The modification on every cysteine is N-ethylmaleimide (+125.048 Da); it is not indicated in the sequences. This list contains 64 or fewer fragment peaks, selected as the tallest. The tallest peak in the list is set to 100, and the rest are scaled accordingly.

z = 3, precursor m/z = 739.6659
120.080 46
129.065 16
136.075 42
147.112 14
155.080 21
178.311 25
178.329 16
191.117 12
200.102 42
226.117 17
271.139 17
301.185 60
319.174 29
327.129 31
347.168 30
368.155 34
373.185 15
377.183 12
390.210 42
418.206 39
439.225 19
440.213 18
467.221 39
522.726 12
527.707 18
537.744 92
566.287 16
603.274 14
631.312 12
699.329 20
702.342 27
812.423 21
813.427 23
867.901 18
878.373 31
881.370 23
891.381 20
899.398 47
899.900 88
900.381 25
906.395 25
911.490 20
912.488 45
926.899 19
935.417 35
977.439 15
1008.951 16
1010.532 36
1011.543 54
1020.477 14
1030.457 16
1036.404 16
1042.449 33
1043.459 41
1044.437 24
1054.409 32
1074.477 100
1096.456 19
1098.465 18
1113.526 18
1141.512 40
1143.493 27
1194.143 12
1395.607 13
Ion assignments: {"147.112": "y1", "301.185": "y3", "906.395": "y9", "977.439": "y10", "1074.477": "y11", "537.744": "y11(2+)", "900.381": "y17(2+)", "129.065": "b2", "200.102": "b3", "347.168": "b4", "418.206": "b5", "881.370": "b9", "1044.437": "b10", "1143.493": "b11", "891.381": "y17-18(2+)", "926.899": "y18-18(2+)", "319.174": "a4", "390.210": "a5", "226.117": "internal PAG", "120.080": "imm F", "136.075": "imm Y"}
Best hit: AGAFAPNDIYVPAGNTGM[+15.9949]EPGK, carrying an aluminium ion in place of three protons (+23.958 Da) at an undetermined site
Certainty: fairly high
Measured neutral mass: 2215.976 Da

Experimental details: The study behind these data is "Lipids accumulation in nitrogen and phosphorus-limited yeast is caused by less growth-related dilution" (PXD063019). Organisms in this study: Yarrowia lipolytica and Rhodotorula toruloides. Recorded for this sample: strain: IFO0880; material: cells; method: label-free data-dependent acquisition, Orbitrap Fusion Lumos. Proteins were subjected to digestion with trypsin. The spectra were recorded with HCD fragmentation.